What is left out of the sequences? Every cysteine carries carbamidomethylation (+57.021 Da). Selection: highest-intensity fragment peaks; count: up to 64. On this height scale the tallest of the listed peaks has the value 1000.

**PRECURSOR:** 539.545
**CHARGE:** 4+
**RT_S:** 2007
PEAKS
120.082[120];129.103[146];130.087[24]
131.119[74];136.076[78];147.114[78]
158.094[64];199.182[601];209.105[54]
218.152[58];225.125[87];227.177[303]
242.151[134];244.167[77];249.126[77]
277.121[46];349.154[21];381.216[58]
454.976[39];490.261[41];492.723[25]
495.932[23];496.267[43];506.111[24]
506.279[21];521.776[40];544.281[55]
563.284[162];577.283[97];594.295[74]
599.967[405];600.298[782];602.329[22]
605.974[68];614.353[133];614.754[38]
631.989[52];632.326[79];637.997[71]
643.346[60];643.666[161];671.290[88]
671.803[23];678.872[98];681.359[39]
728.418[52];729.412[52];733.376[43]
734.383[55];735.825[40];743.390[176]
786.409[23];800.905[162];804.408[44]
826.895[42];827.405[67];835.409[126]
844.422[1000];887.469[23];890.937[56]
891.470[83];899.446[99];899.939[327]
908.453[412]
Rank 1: ILIQSDEETQRAKVYYAK
Estimated confidence: 99%
Other candidates: none close
Calculated mass: 2154.1321 Da; Bonds covered: 13 of 17; Protein: Uracil phosphoribosyltransferase homolog (UPRT, Q96BW1); Location: 207-224; Species: Homo sapiens; Order taken from the database: T9-K13
Labelled peaks:
y(1)+: 147.114
y(2)+: 218.152
y(3)+: 381.216
y(4)+: 544.281
y(5)+: 643.346
y(10)++: 614.353
y(11)++: 678.872
y(12)++: 743.390
y(12)+++: 495.932
y(13)++: 800.905
y(14)++: 844.422
y(14)+++: 563.284
y(15)++: 908.453
y(15)+++: 605.974
y(16)+++: 643.666
y(17)+++: 681.359
b(2)+: 227.177
y(1)-H2O+: 129.103
y(1)-NH3+: 130.087
y(12)-H2O++: 734.383
y(14)-H2O++: 835.409
y(15)-H2O++: 899.446
y(15)-NH3++: 899.939
a(2)+: 199.182
IQ internal: 242.151
imm(Y): 136.076

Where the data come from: The sample was taken from Homo sapiens. Protease for the digest: trypsin. Fragmentation = HCD.